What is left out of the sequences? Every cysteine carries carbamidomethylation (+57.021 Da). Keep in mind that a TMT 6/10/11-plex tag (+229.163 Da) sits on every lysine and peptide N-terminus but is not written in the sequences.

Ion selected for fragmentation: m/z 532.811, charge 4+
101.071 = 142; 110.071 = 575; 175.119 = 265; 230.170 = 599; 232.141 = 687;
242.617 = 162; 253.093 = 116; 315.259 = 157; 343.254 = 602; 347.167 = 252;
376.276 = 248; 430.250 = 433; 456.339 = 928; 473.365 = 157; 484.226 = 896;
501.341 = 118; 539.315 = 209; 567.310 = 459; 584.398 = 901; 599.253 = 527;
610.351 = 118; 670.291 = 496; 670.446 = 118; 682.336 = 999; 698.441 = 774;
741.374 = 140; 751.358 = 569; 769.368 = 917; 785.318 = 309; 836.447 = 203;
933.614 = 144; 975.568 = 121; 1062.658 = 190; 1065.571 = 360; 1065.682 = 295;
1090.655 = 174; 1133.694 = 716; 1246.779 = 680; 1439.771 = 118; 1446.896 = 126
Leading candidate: AEHDSILAEKAEK (high, 99%)
Chemical formula: C85[13C]12H161N20[15N]3O29
Monoisotopic mass: 2127.2144 Da
Cleavages seen: 9 of 12
Measured neutral mass: 2127.215 Da
Peak identities:
101.071 = 142 none; 110.071 = 575 imm H; 175.119 = 265 none; 230.170 = 599 cleaved tag; 232.141 = 687 none;
242.617 = 162 none; 253.093 = 116 none; 315.259 = 157 none; 343.254 = 602 none; 347.167 = 252 none;
376.276 = 248 y1+; 430.250 = 433 b2+; 456.339 = 928 none; 473.365 = 157 none; 484.226 = 896 none;
501.341 = 118 none; 539.315 = 209 a3+; 567.310 = 459 b3+; 584.398 = 901 none; 599.253 = 527 none;
610.351 = 118 none; 670.291 = 496 none; 670.446 = 118 none; 682.336 = 999 b4+; 698.441 = 774 none;
741.374 = 140 a5+; 751.358 = 569 b5-H2O+; 769.368 = 917 b5+; 785.318 = 309 none; 836.447 = 203 none;
933.614 = 144 y4+; 975.568 = 121 none; 1062.658 = 190 y5+; 1065.571 = 360 none; 1065.682 = 295 none;
1090.655 = 174 none; 1133.694 = 716 y6+; 1246.779 = 680 y7+; 1439.771 = 118 none; 1446.896 = 126 y9+

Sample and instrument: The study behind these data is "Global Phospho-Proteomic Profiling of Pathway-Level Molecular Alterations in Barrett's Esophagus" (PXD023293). Material from Homo sapiens was analysed. Experimental condition: material: esophageal biopsy; multiplexed: Barrett's esophagus, paired adjacent normal and non-Barrett's control biopsies. Proteins were digested with trypsin. The experiment used Q Exactive HF-X as its mass spectrometer. Multiply charged fragments may be listed at their singly charged m/z, since the data were charge-deconvoluted.